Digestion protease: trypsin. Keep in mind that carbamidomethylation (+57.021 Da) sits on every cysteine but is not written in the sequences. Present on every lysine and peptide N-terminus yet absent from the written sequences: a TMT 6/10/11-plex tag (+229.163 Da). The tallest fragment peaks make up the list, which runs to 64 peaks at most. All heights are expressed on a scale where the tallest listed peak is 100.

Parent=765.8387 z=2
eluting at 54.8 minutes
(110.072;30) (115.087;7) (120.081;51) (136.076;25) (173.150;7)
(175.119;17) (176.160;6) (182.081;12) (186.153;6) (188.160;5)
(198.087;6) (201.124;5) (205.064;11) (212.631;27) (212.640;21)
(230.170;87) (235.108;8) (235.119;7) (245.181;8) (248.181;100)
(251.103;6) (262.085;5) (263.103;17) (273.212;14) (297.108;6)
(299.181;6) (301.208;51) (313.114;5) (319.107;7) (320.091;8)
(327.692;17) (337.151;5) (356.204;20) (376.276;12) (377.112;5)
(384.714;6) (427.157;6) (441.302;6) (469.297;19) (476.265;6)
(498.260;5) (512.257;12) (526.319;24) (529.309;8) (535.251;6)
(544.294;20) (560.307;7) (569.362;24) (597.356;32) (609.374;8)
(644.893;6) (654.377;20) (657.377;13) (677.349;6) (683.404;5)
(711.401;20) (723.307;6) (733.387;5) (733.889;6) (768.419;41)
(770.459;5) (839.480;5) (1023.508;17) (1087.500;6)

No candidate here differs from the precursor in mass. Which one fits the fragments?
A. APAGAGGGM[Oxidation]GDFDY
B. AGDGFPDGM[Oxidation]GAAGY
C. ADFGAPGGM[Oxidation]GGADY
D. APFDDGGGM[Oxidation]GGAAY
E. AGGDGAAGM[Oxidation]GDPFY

A, namely APAGAGGGM[Oxidation]GDFDY. b and y ions matched in the spectrum: 10 for A, 3 for B, 3 for C, 2 for D and 2 for E.

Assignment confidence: 99%
Peak assignments: whole tag 230.170; b1 301.208; immonium F 120.081; b8 768.419; b5 597.356; immonium Y 136.076; b4 526.319; a5 569.362; b6 654.377; b7 711.401; b3 469.297; b11-64 1023.508; a1 273.212; y1 182.081; internal M[Oxidation]GD 320.091; internal GGGM[Oxidation] 319.107; y2 297.108; a3 441.302; b11 1087.500; internal GGM[Oxidation] 262.085; internal GM[Oxidation]GD 377.112; a7 683.404